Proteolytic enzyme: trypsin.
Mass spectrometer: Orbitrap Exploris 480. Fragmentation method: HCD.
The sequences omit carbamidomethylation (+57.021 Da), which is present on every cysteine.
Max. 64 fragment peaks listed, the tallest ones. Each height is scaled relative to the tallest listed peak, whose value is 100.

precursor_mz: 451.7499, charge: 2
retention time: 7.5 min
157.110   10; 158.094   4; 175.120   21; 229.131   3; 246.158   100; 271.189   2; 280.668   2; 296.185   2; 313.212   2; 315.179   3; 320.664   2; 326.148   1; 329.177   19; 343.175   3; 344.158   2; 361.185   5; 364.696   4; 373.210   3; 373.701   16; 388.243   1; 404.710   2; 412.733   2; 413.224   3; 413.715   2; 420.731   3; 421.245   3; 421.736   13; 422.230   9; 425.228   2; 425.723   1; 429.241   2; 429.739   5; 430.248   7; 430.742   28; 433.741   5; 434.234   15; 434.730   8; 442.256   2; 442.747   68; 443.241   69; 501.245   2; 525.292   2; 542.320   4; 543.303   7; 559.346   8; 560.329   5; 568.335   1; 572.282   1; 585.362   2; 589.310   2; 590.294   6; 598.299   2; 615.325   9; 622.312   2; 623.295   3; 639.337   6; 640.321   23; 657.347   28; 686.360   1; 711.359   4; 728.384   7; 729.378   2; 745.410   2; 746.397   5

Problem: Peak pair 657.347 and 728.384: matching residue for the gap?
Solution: The gap amounts to 71.037; the matching residue is alanine (A) at residue mass 71.037.

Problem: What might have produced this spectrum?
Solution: RRGTAN[+0.9840]AR
Reliability: very high
Could also be: none close

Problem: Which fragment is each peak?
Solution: y1-H2O 157.110, y1-NH3 158.094, y1 175.120, y2-NH3 229.131, y2 246.158, b2-NH3 296.185, b2 313.212, int. RGT 315.179, b6-NH3^2+ 320.664, b6^2+ 329.177, y3-H2O 343.175, y3-NH3 344.158, y3 361.185, b7^2+ 364.696, y7^2+ 373.701, precursor-H2O^2+ 442.747, precursor-NH3^2+ 443.241, b5-NH3 525.292, b5 542.320, y6-H2O 572.282, y6 590.294, b6-H2O 639.337, b6-NH3 640.321, b6 657.347, b7-NH3 711.359, b7 728.384, y7 746.397

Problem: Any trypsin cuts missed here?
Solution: 2 left uncut: after R1 and R2.

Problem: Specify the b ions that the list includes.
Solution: b2, b5, b6 and b7.